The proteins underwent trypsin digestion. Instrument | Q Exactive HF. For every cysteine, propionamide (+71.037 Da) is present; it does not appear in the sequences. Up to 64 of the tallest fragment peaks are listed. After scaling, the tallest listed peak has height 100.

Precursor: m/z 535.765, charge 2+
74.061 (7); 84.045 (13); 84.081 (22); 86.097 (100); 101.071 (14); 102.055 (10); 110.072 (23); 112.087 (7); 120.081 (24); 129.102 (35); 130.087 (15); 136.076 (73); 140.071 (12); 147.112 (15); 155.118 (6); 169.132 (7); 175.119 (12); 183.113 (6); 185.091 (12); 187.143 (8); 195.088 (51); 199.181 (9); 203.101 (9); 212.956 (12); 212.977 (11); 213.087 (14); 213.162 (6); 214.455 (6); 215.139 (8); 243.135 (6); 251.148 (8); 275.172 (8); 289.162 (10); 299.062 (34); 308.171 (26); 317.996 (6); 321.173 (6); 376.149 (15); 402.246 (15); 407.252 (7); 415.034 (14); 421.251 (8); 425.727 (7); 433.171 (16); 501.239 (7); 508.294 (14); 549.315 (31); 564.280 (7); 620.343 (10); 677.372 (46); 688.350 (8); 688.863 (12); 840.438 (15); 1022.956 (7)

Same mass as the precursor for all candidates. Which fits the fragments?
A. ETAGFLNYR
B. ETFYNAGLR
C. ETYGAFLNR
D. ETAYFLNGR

Answer: C

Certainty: 0.99
Peak identities: {"imm(T)": 74.06, "imm(E-H2O)": 84.05, "imm(L/I)": 86.10, "a1": 102.06, "imm(R-NH3)": 112.09, "imm(F)": 120.08, "imm(Y)": 136.08, "y1": 175.12, "a2": 203.10, "b2-H2O": 213.09, "y2": 289.16, "b3-H2O": 376.15, "y3": 402.25, "b4-H2O": 433.17, "y4": 549.32, "y6": 677.37, "y7": 840.44}